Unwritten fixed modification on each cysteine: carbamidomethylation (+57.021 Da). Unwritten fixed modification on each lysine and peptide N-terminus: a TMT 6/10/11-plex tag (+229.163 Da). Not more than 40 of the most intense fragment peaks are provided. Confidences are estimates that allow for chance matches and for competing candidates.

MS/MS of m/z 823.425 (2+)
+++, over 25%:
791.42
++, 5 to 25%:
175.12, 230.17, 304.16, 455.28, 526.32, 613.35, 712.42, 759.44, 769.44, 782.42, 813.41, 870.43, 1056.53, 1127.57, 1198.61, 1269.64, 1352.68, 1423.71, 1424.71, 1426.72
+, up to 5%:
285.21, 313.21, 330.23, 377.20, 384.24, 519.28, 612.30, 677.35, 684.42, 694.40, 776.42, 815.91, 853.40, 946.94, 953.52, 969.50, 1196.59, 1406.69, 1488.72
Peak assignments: y1 (175.12); y2 (304.16); y7 (813.41); y8 (870.43); y9 (969.50); y10 (1056.53); y11 (1127.57); y12 (1198.61); y13 (1269.64); b1 (377.20); b3 (519.28); b5 (677.35); b6 (776.42); y5-NH3 (612.30); y8-NH3 (853.40); b2-CH4SO (384.24); b3-CH4SO (455.28); b4-CH4SO (526.32); b5-CH4SO (613.35); b6-CH4SO (712.42); b7-CH4SO (769.44); b9-CH4SO (953.52); precursor-CH4SO(2+) (791.42); whole tag (230.17)
Match: M[+15.9949]AAASVGPSPVEER
Match confidence: high
Monoisotopic mass: 1644.8344 Da
Bond coverage: 9 of 13
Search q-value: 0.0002
From protein: threonine--tRNA ligase (CHLRE_06g273300v5, A0A2K3DNH7)
Protein positions: 1-14

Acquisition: The sample was sourced from Chlamydomonas reinhardtii. The sample: method: TMT 6-plex, Q Exactive Plus. Protein digestion was performed with trypsin. The fragmentation method was HCD.